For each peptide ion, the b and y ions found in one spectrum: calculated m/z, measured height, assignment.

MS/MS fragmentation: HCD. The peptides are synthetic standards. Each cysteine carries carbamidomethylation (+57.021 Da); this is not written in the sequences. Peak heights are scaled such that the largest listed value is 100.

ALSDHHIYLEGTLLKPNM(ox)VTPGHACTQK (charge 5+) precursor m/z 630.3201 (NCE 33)
147.113 32 y1
185.128 52 b2
272.160 21 b3
331.156 8 b6++
376.219 13 y3
387.698 34 b7++
401.187 35 y7++
469.230 88 b8++
524.246 12 b5
525.772 38 b9++
635.007 7 b17+++
661.305 100 b6
669.328 18 b12++
725.870 18 b13++
774.389 94 b7
782.412 7 b14++
801.367 21 y7
937.453 49 b8
958.474 9 b26+++
1050.537 20 b9

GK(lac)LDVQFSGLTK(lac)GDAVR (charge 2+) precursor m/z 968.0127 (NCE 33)
175.119 25 y1
258.145 100 b2
274.187 4 y2
345.224 33 y3
371.229 22 b3
460.251 2 y4
486.256 23 b4
517.273 26 y5
585.324 13 b5
713.383 4 b6
717.389 16 y6
818.437 33 y7
860.451 9 b7
931.521 8 y8
988.542 46 y9
1075.574 79 y10
1117.589 2 b10
1222.643 91 y11
1350.701 79 y12
1449.770 30 y13
1564.797 30 y14
1677.881 14 y15

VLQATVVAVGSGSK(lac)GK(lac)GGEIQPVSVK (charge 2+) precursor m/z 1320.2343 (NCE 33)
147.113 9 y1
213.160 8 b2
246.181 6 y2
333.213 39 y3
341.218 22 b3
412.255 4 b4
513.303 20 b5
529.334 100 y5
612.372 22 b6
657.393 19 y6
711.440 9 b7
770.477 26 y7
782.477 23 b8
881.545 6 b9
956.541 14 y9
1013.563 38 y10
1014.552 10 y20++
1213.679 8 y11
1270.700 33 y12
1470.816 10 y13
1557.848 9 y14
1614.870 13 y15
1701.902 13 y16
1758.923 43 y17
1857.992 17 y18
1929.029 17 y19

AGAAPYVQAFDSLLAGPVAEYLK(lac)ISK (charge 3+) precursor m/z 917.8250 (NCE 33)
129.066 15 b2
136.074 17 immonium Y
147.113 16 y1
200.103 76 b3
234.145 34 y2
271.140 35 b4
347.229 33 y3
547.345 55 y4
610.350 23 y10++
630.325 40 b7
660.429 36 y5
758.383 26 b8
823.492 50 y6
829.420 31 b9
952.535 46 y7
976.489 13 b10
1023.572 100 y8
1091.516 11 b11
1122.641 22 y9
1178.548 36 b12
1219.693 64 y10
1276.686 64 y23++
1276.715 64 y11
1291.632 14 b13
1347.752 44 y12
1460.836 9 y13

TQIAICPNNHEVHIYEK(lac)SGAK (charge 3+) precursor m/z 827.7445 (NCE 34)
147.113 7 y1
181.605 2 y4++
218.150 2 y2
230.114 100 b2
275.171 7 y3
343.198 23 b3
362.203 14 y4
414.235 14 b4
527.319 2 b5
552.788 1 y9++
562.320 14 y5
639.798 1 b11++
691.362 7 y6
735.373 5 y12++
792.394 2 y13++
849.416 4 y14++
854.425 22 y7
897.942 36 y15++
898.445 2 b8
967.509 14 y8
1104.568 20 y9
1203.637 13 y10
1332.679 11 y11
1469.738 6 y12
1583.781 2 y13
1697.824 1 y14
1794.877 7 y15

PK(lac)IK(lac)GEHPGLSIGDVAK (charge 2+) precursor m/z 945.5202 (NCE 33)
147.113 27 y1
218.150 22 y2
298.176 99 b2
317.218 25 y3
411.260 38 b3
432.245 10 y4
489.267 25 y5
601.332 11 b10++
602.351 10 y6
611.376 27 b4
640.336 24 y13++
644.848 11 b11++
689.383 21 y7
740.394 12 y14++
787.415 69 b14++
796.936 13 y15++
797.440 23 b6
836.949 12 b15++
859.488 12 y9
872.467 10 b16++
896.994 7 y16++
934.499 57 b7
956.541 100 y10
1088.573 10 b9
1093.600 13 y11
1201.658 13 b10
1222.643 8 y12
1279.664 44 y13
1288.690 7 b11
1479.780 36 y14
1573.822 19 b14
1592.864 27 y15

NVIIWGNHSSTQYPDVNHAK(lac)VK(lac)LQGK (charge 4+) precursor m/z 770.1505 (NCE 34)
147.113 8 y1
204.134 29 y2
214.119 100 b2
327.203 52 b3
332.193 19 y3
440.287 5 b4
445.277 18 y4
526.626 3 y13+++
576.840 15 y9++
626.366 2 b5
633.862 9 y10++
645.393 17 y5
683.388 13 b6
683.396 13 y11++
740.910 3 y12++
744.461 12 y6
761.057 6 y19+++
789.436 44 y13++
799.392 5 b14++
818.079 9 y21+++
870.968 12 y14++
880.105 29 y22+++
906.439 3 b16++
917.800 16 y23+++
934.489 3 b8
944.578 22 y7
955.495 17 y24+++
958.823 1 b24+++
985.521 5 y16++
1015.615 27 y8
1029.037 6 y17++
1072.553 15 y18++
1108.553 2 b10
1141.082 5 y19++
1152.674 11 y9
1198.104 2 y20++
1209.601 2 b11
1226.614 7 y21++
1266.716 9 y10
1319.654 5 y22++
1337.660 2 b12
1365.785 2 y11
1480.812 3 y12
1500.723 3 b13
1577.865 14 y13
1712.803 2 b15
1740.928 2 y14

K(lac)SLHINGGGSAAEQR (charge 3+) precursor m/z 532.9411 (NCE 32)
175.119 82 y1
201.123 11 b3++
287.651 2 y5++
288.155 12 b2
303.178 39 y2
383.216 4 b6++
388.188 4 y8++
401.239 14 b3
432.220 54 y3
503.257 100 y4
538.298 27 b4
574.294 53 y5
655.334 9 y13++
661.326 72 y6
718.348 28 y7
775.369 13 y8
832.391 26 y9

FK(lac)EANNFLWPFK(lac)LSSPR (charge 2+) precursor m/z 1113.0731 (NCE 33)
175.119 4 y1
272.172 8 y2
348.192 20 b2
359.204 5 y3
446.236 10 y4
477.234 15 b3
502.282 1 y8++
548.271 3 b4
559.320 11 y5
595.322 1 y9++
662.314 1 b5
759.436 7 y6
776.357 2 b6
906.504 4 y7
923.426 2 b7
1003.557 100 y8
1036.510 1 b8
1189.636 48 y9
1222.589 1 b9
1302.720 26 y10
1449.789 12 y11
1563.832 7 y12
1677.875 9 y13
1748.912 5 y14
1877.954 5 y15

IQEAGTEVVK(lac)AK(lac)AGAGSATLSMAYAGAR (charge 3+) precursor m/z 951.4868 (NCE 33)
175.119 49 y1
242.150 33 b2
246.156 11 y2
303.178 18 y3
371.193 25 b3
374.215 19 y4
537.278 29 y5
608.315 35 y6
729.341 12 b7
739.356 32 y7
826.388 100 y8
828.410 26 b8
927.478 24 b9
939.472 42 y9
1040.519 70 y10
1111.556 42 y11
1127.594 11 b10
1198.589 42 y12
1255.610 88 y13
1326.647 15 y14
1383.669 79 y15
1454.706 53 y16
1654.822 10 y17

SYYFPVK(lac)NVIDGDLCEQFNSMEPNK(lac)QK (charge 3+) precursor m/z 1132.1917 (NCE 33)
147.113 5 y1
251.103 29 b2
275.171 7 y2
414.166 33 b3
475.287 14 y3
561.234 5 b4
589.330 5 y4
658.287 3 b5
686.383 100 y5
757.356 3 b6
815.426 15 y6
946.466 9 y7
957.472 5 b7
1033.498 16 y8
1071.515 3 b8
1147.541 18 y9
1170.583 5 b9
1294.610 11 y10
1398.694 2 b11
1422.668 4 y11
1551.711 4 y12

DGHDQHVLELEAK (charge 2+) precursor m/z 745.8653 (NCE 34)
147.113 78 y1
218.150 100 y2
310.115 35 b3
347.193 22 y3
395.167 12 b7++
425.142 47 b4
451.709 14 b8++
460.277 34 y4
516.231 83 b9++
553.200 29 b5
572.773 21 b10++
589.319 20 y5
637.294 11 b11++
659.841 11 y11++
688.352 13 y12++
690.259 62 b6
702.403 33 y6
789.327 56 b7
801.472 28 y7
902.411 32 b8
938.531 23 y8
1031.454 67 b9
1066.589 15 y9
1144.538 22 b10
1181.616 22 y10
1273.581 26 b11